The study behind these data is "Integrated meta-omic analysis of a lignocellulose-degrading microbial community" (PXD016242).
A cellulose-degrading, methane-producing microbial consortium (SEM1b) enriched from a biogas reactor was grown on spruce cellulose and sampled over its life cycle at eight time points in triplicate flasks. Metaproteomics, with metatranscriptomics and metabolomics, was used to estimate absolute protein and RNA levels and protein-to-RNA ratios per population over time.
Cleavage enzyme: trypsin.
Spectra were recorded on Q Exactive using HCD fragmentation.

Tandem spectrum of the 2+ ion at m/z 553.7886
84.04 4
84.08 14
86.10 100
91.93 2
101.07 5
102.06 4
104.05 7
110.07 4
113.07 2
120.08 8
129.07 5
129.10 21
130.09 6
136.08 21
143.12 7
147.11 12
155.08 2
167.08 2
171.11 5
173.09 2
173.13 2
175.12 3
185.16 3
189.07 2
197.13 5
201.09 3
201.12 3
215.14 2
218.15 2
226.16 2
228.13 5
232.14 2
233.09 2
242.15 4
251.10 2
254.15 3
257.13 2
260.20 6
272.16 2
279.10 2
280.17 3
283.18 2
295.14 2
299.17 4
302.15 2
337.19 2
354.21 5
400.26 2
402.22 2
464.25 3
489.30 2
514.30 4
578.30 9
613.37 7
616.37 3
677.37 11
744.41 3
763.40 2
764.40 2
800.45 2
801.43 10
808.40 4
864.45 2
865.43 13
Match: AGLGMVNGM[Oxidation]LK, probability 99%
PTMs: oxidation on M9; Elemental formula: C46H83N13O14S2; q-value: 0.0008; Protein's organism: Tepidanaerobacter acetatoxydans
Assignments: 86.10 = Imm-L/I; 129.10 = y1-H2O; 84.08 = Imm-K-NH3; 865.43 = y8; 147.11 = y1; 677.37 = y6; 801.43 = y8-CH4SO; 578.30 = y5; 143.12 = GL-CO internal; 104.05 = Imm-M; 613.37 = y6-CH4SO; 130.09 = y1-NH3; 260.20 = y2; 129.07 = b2; 228.13 = GLG internal; 171.11 = GL internal; 101.07 = a2; 242.15 = b3; 514.30 = y5-CH4SO; 808.40 = y7; 299.17 = b4; 464.25 = y4; 744.41 = y7-CH4SO; 400.26 = y4-CH4SO; 189.07 = GM internal; 302.15 = LGM internal